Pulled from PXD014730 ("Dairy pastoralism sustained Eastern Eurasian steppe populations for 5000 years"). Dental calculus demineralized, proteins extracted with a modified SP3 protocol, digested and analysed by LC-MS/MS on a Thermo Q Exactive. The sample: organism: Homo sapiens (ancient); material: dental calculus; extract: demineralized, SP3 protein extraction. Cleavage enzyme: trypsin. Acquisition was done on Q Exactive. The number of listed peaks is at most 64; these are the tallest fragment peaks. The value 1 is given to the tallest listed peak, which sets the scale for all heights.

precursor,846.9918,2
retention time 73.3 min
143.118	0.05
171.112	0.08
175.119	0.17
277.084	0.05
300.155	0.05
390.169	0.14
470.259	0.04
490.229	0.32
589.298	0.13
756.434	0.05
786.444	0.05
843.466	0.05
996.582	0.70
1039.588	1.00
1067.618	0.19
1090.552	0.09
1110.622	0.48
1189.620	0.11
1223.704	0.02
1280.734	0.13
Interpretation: GIELGIAPVSPATGAALR
Probability correct: 0.99
Formula: C75H129N21O23
Precursor error: +7.1 ppm
Intensity explained: 54%
Bond coverage: 9 of 17
Residues whose order the peaks leave open: G1-I2, P8-V9, P11-L17
Annotation: {"175.12": "y1", "756.43": "y8", "843.47": "y9", "1039.59": "y11", "1110.62": "y12", "1223.70": "y13", "1280.73": "y14", "171.11": "b2", "300.16": "b3", "470.26": "b5", "143.12": "a2"}